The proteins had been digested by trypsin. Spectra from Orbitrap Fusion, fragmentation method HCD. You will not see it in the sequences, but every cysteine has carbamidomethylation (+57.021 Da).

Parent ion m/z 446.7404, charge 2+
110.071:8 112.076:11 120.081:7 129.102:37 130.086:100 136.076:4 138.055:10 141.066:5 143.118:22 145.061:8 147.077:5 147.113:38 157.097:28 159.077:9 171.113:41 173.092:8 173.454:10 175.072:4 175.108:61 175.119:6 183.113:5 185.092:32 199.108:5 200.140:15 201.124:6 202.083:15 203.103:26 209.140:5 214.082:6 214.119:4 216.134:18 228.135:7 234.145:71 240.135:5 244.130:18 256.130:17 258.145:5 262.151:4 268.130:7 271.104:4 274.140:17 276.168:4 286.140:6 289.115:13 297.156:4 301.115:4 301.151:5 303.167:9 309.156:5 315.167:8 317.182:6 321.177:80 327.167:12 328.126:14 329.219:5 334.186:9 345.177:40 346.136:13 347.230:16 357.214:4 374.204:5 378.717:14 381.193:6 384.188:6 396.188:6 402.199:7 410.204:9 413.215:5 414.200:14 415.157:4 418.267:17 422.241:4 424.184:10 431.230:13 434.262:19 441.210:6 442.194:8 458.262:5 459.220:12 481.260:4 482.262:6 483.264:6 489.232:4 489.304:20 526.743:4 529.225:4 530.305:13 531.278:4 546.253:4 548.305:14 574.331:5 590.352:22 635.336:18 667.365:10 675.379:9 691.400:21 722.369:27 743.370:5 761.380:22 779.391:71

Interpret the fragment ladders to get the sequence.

Precursor m/z 446.7404 at 2+ works out to 891.466 Da neutral mass.

Reading the y ions from the C-terminus, with water plus a proton (19.018) as the start:
y1 147.113: +128.095 = K
y2 234.145: +87.032 = S
y3 347.230: +113.085 = L/I
y5 548.305: +201.075 = perhaps N + S (order unknown)
y6 635.336: +87.031 = S
y8 779.391: +144.055 = perhaps G + S (order unknown)
Step from the last y ion to MH+: 113.08 = L/I

b ladder from the N-terminus, baseline proton = 1.007:
b2 201.124: +200.117 = perhaps L/I + S, or T + V (order unknown)
b3 258.145: +57.021 = G
b4 345.177: +87.032 = S
b6 546.253: +201.076 = perhaps N + S (order unknown)
From: last b ion; to: whole peptide (MH+ - H2O); difference: 328.21 = a gap of unknown composition

Given the precursor mass, the b ion at 201.124 and the y ion at 779.391 break bonds that are 87.03 apart: S

Reading, N- to C-terminus: LSGS[gap 201.076]LSK (unresolved stretches are given as masses). Each L may be isoleucine.

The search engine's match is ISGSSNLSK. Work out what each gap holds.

201.076: SN, 201.075 by calculation
Total: 891.466 Da calculated, 891.466 Da from the precursor.

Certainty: 98%
Fragment assignments: 129.10 [y1-H2O] | 130.09 [y1-NH3] | 147.11 [y1] | 183.11 [b2-H2O] | 201.12 [b2] | 216.13 [y2-H2O] | 234.15 [y2] | 240.14 [b3-H2O] | 258.15 [b3] | 271.10 [internal SSN-H2O] | 289.12 [internal SSN] | 297.16 [internal SNL-H2O] | 315.17 [internal SNL] | 317.18 [a4] | 327.17 [b4-H2O] | 329.22 [y3-H2O] | 345.18 [b4] | 346.14 [internal GSSN] | 347.23 [y3] | 381.19 [y8-H2O 2+] | 402.20 [internal SSNL] | 414.20 [b5-H2O] | 529.23 [b6-NH3] | 531.28 [y5-NH3] | 546.25 [b6] | 548.31 [y5] | 635.34 [y6] | 761.38 [y8-H2O] | 779.39 [y8]